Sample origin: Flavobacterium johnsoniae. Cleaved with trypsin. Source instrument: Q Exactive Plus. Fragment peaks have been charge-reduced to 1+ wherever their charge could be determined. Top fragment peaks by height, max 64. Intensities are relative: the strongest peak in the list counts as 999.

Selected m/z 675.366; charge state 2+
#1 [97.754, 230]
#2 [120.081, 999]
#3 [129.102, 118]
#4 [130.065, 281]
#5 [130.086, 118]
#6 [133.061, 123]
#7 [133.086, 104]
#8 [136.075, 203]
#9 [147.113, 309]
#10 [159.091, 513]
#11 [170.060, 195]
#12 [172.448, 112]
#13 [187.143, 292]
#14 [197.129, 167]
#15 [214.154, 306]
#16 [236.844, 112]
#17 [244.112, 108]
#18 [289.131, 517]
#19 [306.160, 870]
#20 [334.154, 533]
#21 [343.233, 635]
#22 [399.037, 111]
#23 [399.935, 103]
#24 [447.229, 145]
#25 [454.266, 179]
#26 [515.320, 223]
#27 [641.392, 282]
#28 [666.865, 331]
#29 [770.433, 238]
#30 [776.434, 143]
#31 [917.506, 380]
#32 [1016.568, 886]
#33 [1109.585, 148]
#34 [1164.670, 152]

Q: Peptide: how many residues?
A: Its length is 11 residues.

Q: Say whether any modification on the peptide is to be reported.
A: No, nothing to report.

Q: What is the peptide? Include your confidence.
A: WFVFEAVQPVK - 0.99

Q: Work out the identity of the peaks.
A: y1 147.11 | y3 343.23 | y6 641.39 | y7 770.43 | y8 917.51 | y9 1016.57 | b2 334.15 | y1-18 129.10 | y1-17 130.09 | y4-17 454.27 | a2 306.16 | internal-PV 197.13 | immonium F 120.08 | immonium W 159.09